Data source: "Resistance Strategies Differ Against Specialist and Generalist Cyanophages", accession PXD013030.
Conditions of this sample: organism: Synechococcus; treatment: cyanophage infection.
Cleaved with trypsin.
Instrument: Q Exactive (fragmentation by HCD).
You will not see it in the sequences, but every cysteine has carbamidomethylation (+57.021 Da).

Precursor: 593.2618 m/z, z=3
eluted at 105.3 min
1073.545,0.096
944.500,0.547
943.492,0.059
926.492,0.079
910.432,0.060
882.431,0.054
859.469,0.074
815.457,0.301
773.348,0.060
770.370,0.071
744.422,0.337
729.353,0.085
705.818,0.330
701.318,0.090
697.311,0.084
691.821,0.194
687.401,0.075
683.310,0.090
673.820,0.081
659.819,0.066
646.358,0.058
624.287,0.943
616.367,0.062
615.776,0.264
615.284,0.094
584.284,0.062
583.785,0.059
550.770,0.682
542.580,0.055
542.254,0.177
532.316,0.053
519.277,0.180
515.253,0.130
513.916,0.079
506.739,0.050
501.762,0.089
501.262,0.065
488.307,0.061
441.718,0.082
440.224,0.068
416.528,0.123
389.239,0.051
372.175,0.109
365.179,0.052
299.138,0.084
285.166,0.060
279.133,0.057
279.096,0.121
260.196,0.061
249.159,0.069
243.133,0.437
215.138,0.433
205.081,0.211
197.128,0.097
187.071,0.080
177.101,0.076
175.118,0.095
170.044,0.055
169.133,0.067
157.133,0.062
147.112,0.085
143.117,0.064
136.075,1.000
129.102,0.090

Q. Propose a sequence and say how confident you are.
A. {"QRPHPHEFAM[Oxidation]YYDA": "secure"}

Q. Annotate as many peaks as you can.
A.
| m/z | ion |
|---|---|
| 136.075 | Y immonium |
| 187.071 | y2-H2O |
| 205.081 | y2 |
| 279.096 | internal-YD |
| 285.166 | b2 |
| 372.175 | internal-HPH |
| 441.718 | b7++ |
| 501.262 | b4-H2O |
| 506.739 | b8-NH3++ |
| 515.253 | b8++ |
| 519.277 | b4 |
| 542.254 | b9-NH3++ |
| 550.770 | b9++ |
| 615.284 | b10-H2O++ |
| 615.776 | b10-NH3++ |
| 624.287 | b10++ |
| 697.311 | b11-NH3++ |
| 705.818 | b11++ |
| 882.431 | b7 |

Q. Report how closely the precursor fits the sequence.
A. Error -2.4 ppm vs. calculated m/z 593.2632.